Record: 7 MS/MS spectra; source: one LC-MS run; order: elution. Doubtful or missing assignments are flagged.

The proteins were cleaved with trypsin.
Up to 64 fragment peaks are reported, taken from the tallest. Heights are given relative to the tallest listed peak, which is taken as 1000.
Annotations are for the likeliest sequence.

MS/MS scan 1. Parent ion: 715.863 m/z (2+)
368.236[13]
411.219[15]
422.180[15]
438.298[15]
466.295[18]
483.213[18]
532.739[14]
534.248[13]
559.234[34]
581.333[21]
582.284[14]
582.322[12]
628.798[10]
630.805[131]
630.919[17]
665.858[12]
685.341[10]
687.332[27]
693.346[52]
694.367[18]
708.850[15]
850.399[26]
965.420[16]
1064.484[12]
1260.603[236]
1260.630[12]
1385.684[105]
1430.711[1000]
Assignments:
mz,ion
422.180,y3
559.234,y4
687.332,y5
850.399,y6
965.420,y7
483.213,y7++
1064.484,y8
532.739,y8++
582.284,y9++
1260.603,y10
630.805,y10++
466.295,b4
581.333,b5
628.798,b10++
1430.711,p
411.219,internal-PVVD
Putative peptide: (cam)-LPVVDYKHC(cam)SR 0.90
Calculated mass: 1429.7136 Da
Matched intensity: 84%
Bonds covered: 9 of 10

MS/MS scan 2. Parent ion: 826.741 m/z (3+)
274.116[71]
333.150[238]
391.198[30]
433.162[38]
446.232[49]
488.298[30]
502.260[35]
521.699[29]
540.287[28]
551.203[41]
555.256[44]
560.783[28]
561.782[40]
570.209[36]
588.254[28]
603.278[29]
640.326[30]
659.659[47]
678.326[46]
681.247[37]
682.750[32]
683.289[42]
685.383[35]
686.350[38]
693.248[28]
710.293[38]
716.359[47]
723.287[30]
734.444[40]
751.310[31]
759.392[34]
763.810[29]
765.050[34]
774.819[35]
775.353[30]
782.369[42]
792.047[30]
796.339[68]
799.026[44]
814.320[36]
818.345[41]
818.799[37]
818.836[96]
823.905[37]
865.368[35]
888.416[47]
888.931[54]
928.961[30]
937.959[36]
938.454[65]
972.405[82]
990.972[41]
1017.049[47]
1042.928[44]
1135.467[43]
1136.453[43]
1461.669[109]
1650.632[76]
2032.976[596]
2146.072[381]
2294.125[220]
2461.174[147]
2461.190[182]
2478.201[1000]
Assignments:
mz,ion
488.298,y4
560.783,y9++
1461.669,y12
823.905,y14++
888.416,y15++
937.959,y16++
2032.976,y18
2146.072,y19
765.050,y20+++
333.150,b3
446.232,b4
928.961,y16-H2O++
686.350,b7-NH3
2478.201,p
938.454,y16++ iso1
Putative peptide: NAFIGTVEGKPEDTAC(cam)D(cam)KVIEK 0.20 or NAFIGTVEGKPEDTAC(cam)DK(cam)VIEK 0.15

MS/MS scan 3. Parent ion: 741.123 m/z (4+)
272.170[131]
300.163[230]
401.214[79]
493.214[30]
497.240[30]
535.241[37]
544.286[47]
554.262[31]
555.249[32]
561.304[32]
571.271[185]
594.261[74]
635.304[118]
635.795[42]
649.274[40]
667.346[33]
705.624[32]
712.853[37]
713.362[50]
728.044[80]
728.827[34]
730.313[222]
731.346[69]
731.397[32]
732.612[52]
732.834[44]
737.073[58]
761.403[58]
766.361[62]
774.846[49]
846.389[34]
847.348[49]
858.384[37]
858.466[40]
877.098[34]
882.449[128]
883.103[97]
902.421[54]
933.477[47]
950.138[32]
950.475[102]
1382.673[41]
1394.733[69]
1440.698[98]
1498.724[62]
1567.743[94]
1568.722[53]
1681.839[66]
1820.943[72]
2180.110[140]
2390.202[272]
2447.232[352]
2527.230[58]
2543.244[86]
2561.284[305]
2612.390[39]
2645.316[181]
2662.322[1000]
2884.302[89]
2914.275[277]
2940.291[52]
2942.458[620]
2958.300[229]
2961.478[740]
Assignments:
mz,ion
594.261,y5
571.271,y10++
635.304,y11++
1382.673,y12
1567.743,y14
2390.202,y21
2447.232,y22
2561.284,y23
2662.322,y24
950.138,y25+++
712.853,y25++++
401.214,b3
1394.733,b12
1820.943,b16
2543.244,y23-H2O
2645.316,y24-NH3
497.240,b4-H2O
554.262,b5-H2O
555.249,b5-NH3
950.475,b9-H2O
272.170,a2
2961.478,p
Putative peptide: LWTNGPIADK(cam)LQQGLQPVVDHATC(cam)SR 0.20 or LWTNGPIAD(cam)KLQQGLQPVVDHATC(cam)SR 0.15

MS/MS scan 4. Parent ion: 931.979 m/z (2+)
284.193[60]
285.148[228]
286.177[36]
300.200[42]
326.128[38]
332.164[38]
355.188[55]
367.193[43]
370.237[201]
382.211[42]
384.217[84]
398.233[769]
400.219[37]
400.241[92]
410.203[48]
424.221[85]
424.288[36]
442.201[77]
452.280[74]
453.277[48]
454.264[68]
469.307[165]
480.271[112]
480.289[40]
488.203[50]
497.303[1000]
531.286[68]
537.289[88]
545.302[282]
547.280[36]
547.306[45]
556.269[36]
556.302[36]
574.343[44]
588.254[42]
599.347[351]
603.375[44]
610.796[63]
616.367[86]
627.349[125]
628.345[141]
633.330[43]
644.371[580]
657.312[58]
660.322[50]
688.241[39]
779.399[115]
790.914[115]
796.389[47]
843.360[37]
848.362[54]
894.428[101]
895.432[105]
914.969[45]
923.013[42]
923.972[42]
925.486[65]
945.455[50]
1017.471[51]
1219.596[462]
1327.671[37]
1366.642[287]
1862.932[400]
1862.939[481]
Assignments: none made
Putative peptide: unknown

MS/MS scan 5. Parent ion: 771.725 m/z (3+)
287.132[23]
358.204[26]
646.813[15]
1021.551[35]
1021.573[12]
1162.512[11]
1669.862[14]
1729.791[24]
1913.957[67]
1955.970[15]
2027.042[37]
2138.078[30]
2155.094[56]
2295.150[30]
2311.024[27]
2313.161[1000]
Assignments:
mz,ion
358.204,y3
1021.573,y10
1913.957,y19
2027.042,y20
2155.094,y21
287.132,b3
1729.791,b18
1955.970,b20
2138.078,y21-NH3
1162.512,b12-NH3
2313.161,p
Putative peptide: SAQLGDAVQLASLPPAGDILPNK with a calcium ion in place of two protons (+37.947 Da); the site is not settled 0.40

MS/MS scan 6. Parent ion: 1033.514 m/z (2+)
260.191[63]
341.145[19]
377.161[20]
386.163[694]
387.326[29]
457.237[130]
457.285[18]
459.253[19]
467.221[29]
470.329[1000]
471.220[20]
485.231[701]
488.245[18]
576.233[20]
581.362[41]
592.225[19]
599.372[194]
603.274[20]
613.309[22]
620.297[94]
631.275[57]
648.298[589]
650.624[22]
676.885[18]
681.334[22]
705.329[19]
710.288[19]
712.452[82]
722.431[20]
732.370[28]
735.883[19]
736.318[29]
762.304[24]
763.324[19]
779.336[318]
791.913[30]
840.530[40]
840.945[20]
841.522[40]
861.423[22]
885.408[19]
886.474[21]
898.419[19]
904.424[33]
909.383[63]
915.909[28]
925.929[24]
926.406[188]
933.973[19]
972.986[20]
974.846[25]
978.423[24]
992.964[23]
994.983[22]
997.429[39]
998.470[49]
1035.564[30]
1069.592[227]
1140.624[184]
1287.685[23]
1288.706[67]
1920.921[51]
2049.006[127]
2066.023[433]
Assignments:
mz,ion
470.329,y4
599.372,y5
712.452,y6
840.530,y7
1069.592,y9
1140.624,y10
1287.685,y11
840.945,y14++
933.973,y16++
386.163,b4
485.231,b5
648.298,b6
779.336,b7
926.406,b8
997.429,b9
581.362,y5-H2O
1920.921,y17-NH3
467.221,b5-H2O
457.237,a5
620.297,a6
2066.023,p
471.220,internal-NDQL
Putative peptide: (cam)-AAADVYMFANDQLEPLIK 0.75

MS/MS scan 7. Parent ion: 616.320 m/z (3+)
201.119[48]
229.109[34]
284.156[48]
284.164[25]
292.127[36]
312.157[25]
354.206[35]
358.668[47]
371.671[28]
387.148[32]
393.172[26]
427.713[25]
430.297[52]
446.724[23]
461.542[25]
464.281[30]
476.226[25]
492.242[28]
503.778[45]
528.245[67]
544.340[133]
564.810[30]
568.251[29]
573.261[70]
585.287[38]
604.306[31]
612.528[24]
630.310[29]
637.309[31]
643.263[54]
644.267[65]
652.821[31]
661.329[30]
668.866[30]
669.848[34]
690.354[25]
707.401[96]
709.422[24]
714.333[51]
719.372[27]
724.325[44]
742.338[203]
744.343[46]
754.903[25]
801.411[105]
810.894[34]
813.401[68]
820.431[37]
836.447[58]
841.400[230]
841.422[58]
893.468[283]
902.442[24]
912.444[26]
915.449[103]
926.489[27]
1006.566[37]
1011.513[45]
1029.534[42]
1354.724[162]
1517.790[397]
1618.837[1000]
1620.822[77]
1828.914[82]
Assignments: none made
Putative peptide: not identified